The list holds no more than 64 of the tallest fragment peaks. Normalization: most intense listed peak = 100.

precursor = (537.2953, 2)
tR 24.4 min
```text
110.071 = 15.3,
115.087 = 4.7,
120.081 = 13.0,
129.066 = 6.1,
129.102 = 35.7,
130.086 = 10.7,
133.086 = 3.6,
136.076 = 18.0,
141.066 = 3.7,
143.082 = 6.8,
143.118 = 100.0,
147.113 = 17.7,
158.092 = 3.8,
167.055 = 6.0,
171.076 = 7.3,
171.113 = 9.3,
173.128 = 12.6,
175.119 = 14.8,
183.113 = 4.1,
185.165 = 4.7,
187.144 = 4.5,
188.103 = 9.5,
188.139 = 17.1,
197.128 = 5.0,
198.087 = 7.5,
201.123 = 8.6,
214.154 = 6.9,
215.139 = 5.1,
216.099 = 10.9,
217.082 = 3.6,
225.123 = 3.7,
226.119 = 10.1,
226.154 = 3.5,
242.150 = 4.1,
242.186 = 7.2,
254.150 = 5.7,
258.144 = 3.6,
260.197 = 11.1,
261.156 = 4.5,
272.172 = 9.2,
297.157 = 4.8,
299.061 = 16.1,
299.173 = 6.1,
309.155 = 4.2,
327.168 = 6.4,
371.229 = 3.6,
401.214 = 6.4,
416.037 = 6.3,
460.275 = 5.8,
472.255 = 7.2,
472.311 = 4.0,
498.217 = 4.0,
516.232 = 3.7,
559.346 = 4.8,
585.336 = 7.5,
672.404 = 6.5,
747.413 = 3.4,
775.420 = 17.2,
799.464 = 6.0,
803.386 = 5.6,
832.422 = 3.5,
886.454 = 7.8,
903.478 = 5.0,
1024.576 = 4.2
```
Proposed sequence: [Carbamidomethyl]-LQSEVAELK (prob. 0.90)
Mass error: -0.4 ppm; Explained intensity: 42%; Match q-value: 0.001; Species: Homo sapiens; Measured neutral mass: 1072.576 Da
Peak assignments: 129.102: y1-H2O+ | 130.086: y1-NH3+ | 143.118: a1+ | 147.113: y1+ | 171.113: b1+ | 242.186: y2-H2O+ | 260.197: y2+ | 299.173: b2+ | 371.229: y3-H2O+ | 460.275: y4+ | 498.217: b4-NH3+ | 559.346: y5+ | 775.420: y7+ | 886.454: y8-NH3+ | 903.478: y8+

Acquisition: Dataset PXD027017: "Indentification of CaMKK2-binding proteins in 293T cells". The biological source of the sample is Homo sapiens. Proteins were digested with trypsin. How were the spectra acquired? On Q Exactive, using HCD.